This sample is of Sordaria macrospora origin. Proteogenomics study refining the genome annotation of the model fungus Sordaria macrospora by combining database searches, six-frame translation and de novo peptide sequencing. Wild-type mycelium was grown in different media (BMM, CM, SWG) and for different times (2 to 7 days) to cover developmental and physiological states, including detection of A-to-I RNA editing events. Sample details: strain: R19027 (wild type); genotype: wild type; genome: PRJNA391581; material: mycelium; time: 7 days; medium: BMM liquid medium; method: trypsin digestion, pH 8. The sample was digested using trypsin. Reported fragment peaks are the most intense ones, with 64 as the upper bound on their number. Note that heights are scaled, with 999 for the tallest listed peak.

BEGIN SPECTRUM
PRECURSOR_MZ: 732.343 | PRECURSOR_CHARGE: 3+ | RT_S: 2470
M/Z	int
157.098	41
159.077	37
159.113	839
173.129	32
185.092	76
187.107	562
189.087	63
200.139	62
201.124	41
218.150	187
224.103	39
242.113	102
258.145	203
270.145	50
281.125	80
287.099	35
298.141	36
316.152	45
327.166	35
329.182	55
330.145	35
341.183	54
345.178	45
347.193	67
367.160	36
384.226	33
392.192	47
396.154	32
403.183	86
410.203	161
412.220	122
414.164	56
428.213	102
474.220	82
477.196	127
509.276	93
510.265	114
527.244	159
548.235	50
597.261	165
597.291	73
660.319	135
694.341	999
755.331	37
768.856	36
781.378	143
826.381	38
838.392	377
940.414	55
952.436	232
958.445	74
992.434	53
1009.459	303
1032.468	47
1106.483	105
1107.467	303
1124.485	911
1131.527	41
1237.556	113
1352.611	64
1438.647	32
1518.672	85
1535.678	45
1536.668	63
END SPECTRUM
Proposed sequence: SVASTVDPSNLN(deam)GNGSPSYEAK (secure)
PTMs: deamidation on N12; Share of listed intensity explained: 83%; Cleavages seen: 15 of 21; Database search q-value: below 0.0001; Taxon: Sordaria macrospora; Measured neutral mass: 2194.007 Da; Order not fixed by the main ion series: S1-V2, T5-D7, S9-N10, S18-Y19, A21-K22
Identified fragments:
* 157.10 = int(PS-CO)
* 159.08 = int(AS)
* 159.11 = a2
* 185.09 = int(PS)
* 187.11 = b2
* 189.09 = int(ST)
* 200.14 = y2-H2O
* 201.12 = y2-NH3
* 218.15 = y2
* 224.10 = int(GSP-H2O)
* 242.11 = int(GSP)
* 258.15 = b3
* 287.10 = int(N(deam)GN)
* 298.14 = int(TVD-H2O)
* 316.15 = int(TVD)
* 327.17 = b4-H2O
* 329.18 = y3-H2O
* 345.18 = b4
* 347.19 = y3
* 403.18 = int(STVD)
* 412.22 = int(PSNL)
* 414.16 = int(DPSN)
* 428.21 = b5-H2O
* 477.20 = int(PSYE)
* 527.24 = int(PSNLN(deam))
* 548.24 = int(PSYEA)
* 597.29 = y5
* 660.32 = b7
* 694.34 = y6
* 781.38 = y7
* 838.39 = y8
* 952.44 = y9
* 958.45 = b10
* 992.43 = y10-NH3
* 1009.46 = y10
* 1106.48 = y11-H2O
* 1107.47 = y11-NH3
* 1124.49 = y11
* 1237.56 = y12
* 1438.65 = y14
* 1518.67 = y15-NH3